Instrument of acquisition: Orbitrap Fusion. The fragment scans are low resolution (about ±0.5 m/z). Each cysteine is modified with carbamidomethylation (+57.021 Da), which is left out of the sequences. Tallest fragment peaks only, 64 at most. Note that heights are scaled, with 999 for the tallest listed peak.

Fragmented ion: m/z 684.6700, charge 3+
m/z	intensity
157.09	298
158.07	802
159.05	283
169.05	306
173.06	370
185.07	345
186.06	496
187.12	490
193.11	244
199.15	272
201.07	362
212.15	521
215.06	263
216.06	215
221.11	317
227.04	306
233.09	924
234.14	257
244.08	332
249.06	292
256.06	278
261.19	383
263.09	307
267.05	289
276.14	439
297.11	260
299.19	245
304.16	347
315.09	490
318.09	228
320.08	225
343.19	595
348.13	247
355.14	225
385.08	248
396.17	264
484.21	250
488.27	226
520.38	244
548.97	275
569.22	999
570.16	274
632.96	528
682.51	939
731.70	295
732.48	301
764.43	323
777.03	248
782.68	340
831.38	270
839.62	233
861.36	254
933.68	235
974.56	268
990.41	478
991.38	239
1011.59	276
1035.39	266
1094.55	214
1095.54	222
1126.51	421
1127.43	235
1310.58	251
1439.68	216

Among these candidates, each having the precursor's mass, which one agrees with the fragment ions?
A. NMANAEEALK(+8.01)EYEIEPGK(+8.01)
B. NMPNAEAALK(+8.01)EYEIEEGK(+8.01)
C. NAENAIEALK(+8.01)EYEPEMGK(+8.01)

C

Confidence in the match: 99%
Peak annotations: {"y2": 212.15, "y3": 343.19, "y5": 569.22, "y7": 861.36, "y8": 990.41, "y9": 1126.51, "y11": 1310.58, "y12": 1439.68, "y13++": 777.03, "b2": 186.06, "b3": 315.09, "b4++": 215.06, "b2-NH3": 169.05, "b3-H2O": 297.11, "a2": 158.07, "y5 iso1": 570.16, "y8 iso1": 991.38, "y9 iso1": 1127.43}